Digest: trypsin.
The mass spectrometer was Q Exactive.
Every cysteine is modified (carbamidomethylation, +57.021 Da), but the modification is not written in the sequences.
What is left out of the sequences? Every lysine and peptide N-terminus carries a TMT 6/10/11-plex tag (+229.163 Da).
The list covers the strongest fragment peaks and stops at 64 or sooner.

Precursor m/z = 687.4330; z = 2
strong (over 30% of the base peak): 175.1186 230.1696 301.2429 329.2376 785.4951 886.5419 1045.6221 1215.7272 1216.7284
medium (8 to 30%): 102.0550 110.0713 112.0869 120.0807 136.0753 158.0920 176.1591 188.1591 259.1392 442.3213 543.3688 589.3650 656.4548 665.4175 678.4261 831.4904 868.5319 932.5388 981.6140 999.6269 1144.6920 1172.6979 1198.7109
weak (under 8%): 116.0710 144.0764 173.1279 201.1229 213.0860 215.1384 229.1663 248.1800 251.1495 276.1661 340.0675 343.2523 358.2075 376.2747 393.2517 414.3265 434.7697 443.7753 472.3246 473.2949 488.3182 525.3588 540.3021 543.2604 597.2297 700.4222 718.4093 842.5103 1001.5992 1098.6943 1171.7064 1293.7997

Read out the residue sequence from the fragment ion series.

Precursor m/z 687.4330 at 2+ works out to 1372.851 Da neutral mass.

The y series goes from the C-terminus, and its starting value is water plus a proton (19.018):
y1 175.1186: +156.1008 = R
y2 276.1661: +101.0475 = T
y4 488.3182: +212.1521 = a gap that fits L/I + V (order open)
y5 589.3650: +101.0468 = T
y6 718.4093: +129.0443 = E
y7 831.4904: +113.0811 = L/I
y8 932.5388: +101.0484 = T
y9 1045.6221: +113.0833 = L/I
Delta (MH+ - last y): 328.24 = V with the terminal +229.16

b-ion ladder, read starting at the N-terminus, from a single proton (1.007):
b1 329.2376: +328.2303 = V with the terminal +229.16
b2 442.3213: +113.0837 = L/I
b3 543.3688: +101.0475 = T
b4 656.4548: +113.0860 = L/I
b5 785.4951: +129.0403 = E
b6 886.5419: +101.0468 = T
b7 999.6269: +113.0850 = L/I
b8 1098.6943: +99.0674 = V
From the end of the b ladder to the whole peptide (MH+, less water): 257.15 = a gap that fits R + T (order open)

The spectrum matches VLTLETLVTR, whose calculated mass is 1372.849 Da. The ladders do not distinguish L from I.

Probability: 99%
Marked peaks: 230.17 [intact tag] | 175.12 [y1+] | 1045.62 [y9+] | 329.24 [b1+] | 301.24 [a1+] | 886.54 [b6+] | 785.50 [b5+] | 932.54 [y8+] | 589.37 [y5+] | 442.32 [b2+] | 868.53 [b6-H2O+] | 543.37 [b3+] | 259.14 [y2-NH3+] | 678.43 [precursor-H2O++] | 999.63 [b7+] | 656.45 [b4+] | 158.09 [y1-NH3+] | 831.49 [y7+] | 981.61 [b7-H2O+] | 102.06 [imm. E] | 112.09 [imm. R-NH3] | 1098.69 [b8+] | 276.17 [y2+] | 201.12 [int(VT)] | 718.41 [y6+] | 215.14 [int(LT)] | 358.21 [y3-NH3+] | 488.32 [y4+] | 414.33 [a2+] | 173.13 [int(VT-CO)] | 525.36 [b3-H2O+]